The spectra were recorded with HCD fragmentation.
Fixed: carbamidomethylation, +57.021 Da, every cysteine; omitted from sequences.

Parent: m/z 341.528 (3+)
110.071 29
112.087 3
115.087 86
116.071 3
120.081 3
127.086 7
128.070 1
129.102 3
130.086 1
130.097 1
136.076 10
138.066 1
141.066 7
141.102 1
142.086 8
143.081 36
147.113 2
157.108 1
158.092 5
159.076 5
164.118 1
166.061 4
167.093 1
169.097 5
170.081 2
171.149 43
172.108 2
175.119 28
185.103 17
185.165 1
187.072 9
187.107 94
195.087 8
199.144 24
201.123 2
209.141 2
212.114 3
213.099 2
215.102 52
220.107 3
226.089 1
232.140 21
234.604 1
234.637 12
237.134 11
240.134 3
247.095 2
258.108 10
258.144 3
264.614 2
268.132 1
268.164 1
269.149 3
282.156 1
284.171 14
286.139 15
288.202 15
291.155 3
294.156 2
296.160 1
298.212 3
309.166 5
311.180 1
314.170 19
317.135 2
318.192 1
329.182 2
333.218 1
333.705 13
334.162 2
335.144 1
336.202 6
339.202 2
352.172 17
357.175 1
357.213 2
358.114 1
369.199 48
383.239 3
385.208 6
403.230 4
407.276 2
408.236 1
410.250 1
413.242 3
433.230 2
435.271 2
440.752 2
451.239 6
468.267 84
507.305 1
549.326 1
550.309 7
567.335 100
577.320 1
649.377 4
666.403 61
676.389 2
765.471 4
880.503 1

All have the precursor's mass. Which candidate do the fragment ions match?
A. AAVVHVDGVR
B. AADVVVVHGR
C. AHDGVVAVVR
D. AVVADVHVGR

Final answer: B, AADVVVVHGR. Matches (b and y ions) = 4 for A, 17 for B, 1 for C and 6 for D.

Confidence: confident, 99%
Assignments:
567.34: y5
187.11: internal-DV-CO
115.09: a2
468.27: y4
666.40: y6
215.10: internal-DV
369.20: y3
171.15: internal-VV-CO
143.08: b2
110.07: Imm-H
175.12: y1
199.14: internal-VV
232.14: y2
314.17: internal-DVV
185.10: y3++
352.17: y3-NH3
286.14: internal-ADV
284.17: y5++
333.71: y6++
234.64: y4++
237.13: internal-VH
258.11: b3
187.07: internal-AD
195.09: internal-HG
550.31: y5-NH3
451.24: y4-NH3
336.20: internal-VVH
385.21: internal-ADVV
159.08: internal-AD-CO
158.09: y1-NH3
649.38: y6-NH3
765.47: y7
413.24: internal-DVVV
112.09: Imm-R-NH3
298.21: internal-VVV
383.24: y7++
209.14: internal-VH-CO
440.75: y8++
435.27: internal-VVVH
294.16: internal-VHG
329.18: a4
157.11: y1-H2O
357.18: b4
880.50: y8
167.09: internal-HG-CO